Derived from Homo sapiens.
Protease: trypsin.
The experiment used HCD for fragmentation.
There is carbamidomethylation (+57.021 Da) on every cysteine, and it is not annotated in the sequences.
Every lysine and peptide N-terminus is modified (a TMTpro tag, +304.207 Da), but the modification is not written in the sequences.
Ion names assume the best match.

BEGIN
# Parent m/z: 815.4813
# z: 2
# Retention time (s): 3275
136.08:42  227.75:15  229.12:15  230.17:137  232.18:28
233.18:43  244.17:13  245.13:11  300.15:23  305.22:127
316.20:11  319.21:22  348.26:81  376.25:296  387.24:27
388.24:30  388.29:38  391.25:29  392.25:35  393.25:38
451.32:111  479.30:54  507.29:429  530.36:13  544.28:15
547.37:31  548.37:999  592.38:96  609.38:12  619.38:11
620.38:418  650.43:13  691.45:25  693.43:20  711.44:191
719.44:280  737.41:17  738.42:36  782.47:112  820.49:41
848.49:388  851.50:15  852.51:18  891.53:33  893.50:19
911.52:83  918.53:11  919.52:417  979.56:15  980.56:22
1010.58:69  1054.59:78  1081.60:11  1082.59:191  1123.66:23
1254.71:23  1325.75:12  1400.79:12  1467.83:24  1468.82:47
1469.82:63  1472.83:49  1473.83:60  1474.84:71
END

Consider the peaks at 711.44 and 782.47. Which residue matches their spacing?
The two peaks differ by 71.03; this matches alanine (A), residue mass 71.04.

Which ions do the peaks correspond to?
451.32 y1 +K, 548.37 y2 +P, 711.44 y3 +Y, 782.47 y4 +A, 911.52 y5 +E, 1010.58 y6 +V, 1123.66 y7 +I, 1254.71 y8 +M, 376.25 b1 +A, 507.29 b2 +M, 620.38 b3 +I, 719.44 b4 +V, 848.49 b5 +E, 919.52 b6 +A, 1082.59 b7 +Y, 530.36 y2-H2O, 693.43 y3-H2O, 893.50 y5-H2O, 348.26 a1, 479.30 a2, 592.38 a3, 691.45 a4, 820.49 a5, 891.53 a6, 1054.59 a7, 229.12 VE internal, 245.13 MI internal, 300.15 VEA internal, 136.08 Imm-Y, 305.22 intact tag

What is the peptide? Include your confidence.
AMIVEAYPK, 99%

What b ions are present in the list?
b1, b2, b3, b4, b5, b6 and b7.

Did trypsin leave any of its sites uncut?
Count: 0.